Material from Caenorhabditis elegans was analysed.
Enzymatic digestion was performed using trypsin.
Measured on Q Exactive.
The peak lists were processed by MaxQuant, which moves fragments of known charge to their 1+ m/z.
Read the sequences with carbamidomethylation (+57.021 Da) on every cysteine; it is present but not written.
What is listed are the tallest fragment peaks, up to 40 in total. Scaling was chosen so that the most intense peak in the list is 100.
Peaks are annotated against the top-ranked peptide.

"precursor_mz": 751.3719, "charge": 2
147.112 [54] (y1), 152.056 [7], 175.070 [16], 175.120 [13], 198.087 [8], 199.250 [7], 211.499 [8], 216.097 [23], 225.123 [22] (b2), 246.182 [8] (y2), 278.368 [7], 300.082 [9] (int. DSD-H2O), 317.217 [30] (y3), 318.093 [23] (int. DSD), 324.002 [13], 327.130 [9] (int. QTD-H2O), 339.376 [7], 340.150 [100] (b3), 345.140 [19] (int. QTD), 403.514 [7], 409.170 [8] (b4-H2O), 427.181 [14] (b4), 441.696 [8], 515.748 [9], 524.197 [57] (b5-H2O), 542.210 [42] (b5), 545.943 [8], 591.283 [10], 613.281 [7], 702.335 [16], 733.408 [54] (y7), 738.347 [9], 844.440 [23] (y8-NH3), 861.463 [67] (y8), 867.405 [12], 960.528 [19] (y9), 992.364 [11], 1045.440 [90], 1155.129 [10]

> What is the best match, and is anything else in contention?
(-17.03)-QLDSDVQTDTVAVK
Confidence: 99%
Alternative assignments: none